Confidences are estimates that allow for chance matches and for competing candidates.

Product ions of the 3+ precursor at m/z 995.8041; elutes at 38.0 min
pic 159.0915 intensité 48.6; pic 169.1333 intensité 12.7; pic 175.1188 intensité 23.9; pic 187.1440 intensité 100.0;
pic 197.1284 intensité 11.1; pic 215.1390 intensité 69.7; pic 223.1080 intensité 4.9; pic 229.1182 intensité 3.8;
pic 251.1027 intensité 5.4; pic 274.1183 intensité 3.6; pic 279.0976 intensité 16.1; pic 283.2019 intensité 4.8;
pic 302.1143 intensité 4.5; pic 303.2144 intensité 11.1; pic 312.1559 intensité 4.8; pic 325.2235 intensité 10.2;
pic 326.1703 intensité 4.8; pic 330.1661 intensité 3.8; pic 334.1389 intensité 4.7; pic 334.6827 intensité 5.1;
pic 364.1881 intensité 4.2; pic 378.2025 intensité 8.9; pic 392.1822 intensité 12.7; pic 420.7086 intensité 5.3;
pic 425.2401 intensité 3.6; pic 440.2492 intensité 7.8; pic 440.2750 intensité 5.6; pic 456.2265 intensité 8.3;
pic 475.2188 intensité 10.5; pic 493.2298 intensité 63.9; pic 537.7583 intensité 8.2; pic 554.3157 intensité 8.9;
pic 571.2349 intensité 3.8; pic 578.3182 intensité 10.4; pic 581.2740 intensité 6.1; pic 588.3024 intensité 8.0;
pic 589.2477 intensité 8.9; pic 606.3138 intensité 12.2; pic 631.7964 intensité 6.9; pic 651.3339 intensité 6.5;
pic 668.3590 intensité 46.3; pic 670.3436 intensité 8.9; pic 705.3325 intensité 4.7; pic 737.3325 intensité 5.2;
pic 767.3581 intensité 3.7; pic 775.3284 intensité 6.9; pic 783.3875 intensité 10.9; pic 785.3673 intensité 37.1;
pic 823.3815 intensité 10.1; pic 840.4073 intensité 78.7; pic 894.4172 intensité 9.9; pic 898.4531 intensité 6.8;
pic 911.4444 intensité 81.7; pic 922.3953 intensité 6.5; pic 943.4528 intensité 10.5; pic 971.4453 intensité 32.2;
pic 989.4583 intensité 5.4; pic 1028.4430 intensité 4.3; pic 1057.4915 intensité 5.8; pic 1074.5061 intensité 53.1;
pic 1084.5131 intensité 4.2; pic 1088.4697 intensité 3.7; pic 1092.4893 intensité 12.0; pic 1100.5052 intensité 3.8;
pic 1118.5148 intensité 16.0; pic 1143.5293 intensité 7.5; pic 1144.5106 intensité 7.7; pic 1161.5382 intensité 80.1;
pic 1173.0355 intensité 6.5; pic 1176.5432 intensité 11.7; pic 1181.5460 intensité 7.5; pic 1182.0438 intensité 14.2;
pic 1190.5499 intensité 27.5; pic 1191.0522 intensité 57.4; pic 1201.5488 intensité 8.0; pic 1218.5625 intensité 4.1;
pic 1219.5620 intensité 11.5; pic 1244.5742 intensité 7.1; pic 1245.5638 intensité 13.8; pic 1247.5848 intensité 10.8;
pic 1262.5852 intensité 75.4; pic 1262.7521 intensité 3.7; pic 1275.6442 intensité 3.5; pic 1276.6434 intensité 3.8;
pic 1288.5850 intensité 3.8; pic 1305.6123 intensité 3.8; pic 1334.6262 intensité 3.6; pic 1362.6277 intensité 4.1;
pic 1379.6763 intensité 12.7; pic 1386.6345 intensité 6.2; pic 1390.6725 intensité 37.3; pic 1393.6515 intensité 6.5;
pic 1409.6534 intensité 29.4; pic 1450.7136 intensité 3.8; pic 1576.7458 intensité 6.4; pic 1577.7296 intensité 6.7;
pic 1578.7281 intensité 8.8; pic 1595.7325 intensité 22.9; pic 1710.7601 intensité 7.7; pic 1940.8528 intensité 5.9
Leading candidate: TLYDIPVKDTEDWFTSYAGDNNHKR
Est. probability: 0.99
Modified residues: none; Monoisotopic mass: 2984.3941 Da; Share of listed intensity explained: 81%; Backbone bonds with an ion: 21 of 24; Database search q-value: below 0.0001; Measured neutral mass: 2984.390 Da; Order taken from the database: T1-L2, P6-V7, T10-E11
Annotated peaks: immonium W = 159.0915, y1 = 175.1188, a2 = 187.1440, b2-H2O = 197.1284, b2 = 215.1390, internal-SY-CO = 223.1080, internal-DI = 229.1182, internal-SY = 251.1027, internal-DW-CO = 274.1183, internal-YD = 279.0976, internal-DW = 302.1143, y2 = 303.2144, internal-PVK = 325.2235, y5-NH3²⁺ = 326.1703, y5²⁺ = 334.6827, b3 = 378.2025, internal-LYD = 392.1822, y7²⁺ = 420.7086, internal-DIPV = 425.2401, internal-PVKD = 440.2492, y3 = 440.2750, y8²⁺ = 456.2265, b4-H2O = 475.2188, b4 = 493.2298, y9²⁺ = 537.7583, y4 = 554.3157, a5 = 578.3182, y10²⁺ = 581.2740, b5-H2O = 588.3024, b5 = 606.3138, y11²⁺ = 631.7964, y5-NH3 = 651.3339, y5 = 668.3590, internal-PVKDTE = 670.3436, y12²⁺ = 705.3325, y6 = 783.3875, y7-NH3 = 823.3815, y7 = 840.4073, y8-NH3 = 894.4172, y8 = 911.4444, y17²⁺ = 1028.4430, y9 = 1074.5061, y18²⁺ = 1092.4893, y10-H2O = 1143.5293, y10-NH3 = 1144.5106, y10 = 1161.5382, y20-H2O²⁺ = 1181.5460, y20-NH3²⁺ = 1182.0438, y20²⁺ = 1190.5499, y20²⁺ isotope = 1191.0522, y11-H2O = 1244.5742, y11-NH3 = 1245.5638, y11 = 1262.5852, b11 = 1275.6442, b11 isotope = 1276.6434, b12 = 1390.6725, y12 = 1409.6534, b13 = 1576.7458, y13-H2O = 1577.7296, y13-H2O isotope = 1578.7281, y13 = 1595.7325, y14 = 1710.7601, y16 = 1940.8528

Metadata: The biological material was derived from Flavobacterium johnsoniae UW101. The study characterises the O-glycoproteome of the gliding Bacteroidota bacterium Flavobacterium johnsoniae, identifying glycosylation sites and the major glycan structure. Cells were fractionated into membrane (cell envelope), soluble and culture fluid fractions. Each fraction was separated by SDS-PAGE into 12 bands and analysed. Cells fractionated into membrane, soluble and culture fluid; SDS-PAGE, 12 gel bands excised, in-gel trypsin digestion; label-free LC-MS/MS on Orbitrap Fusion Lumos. The sample: strain: UW101; extract: SDS-PAGE gel bands, trypsin digest. enzyme=trypsin. The instrument in this experiment was Orbitrap Fusion Lumos.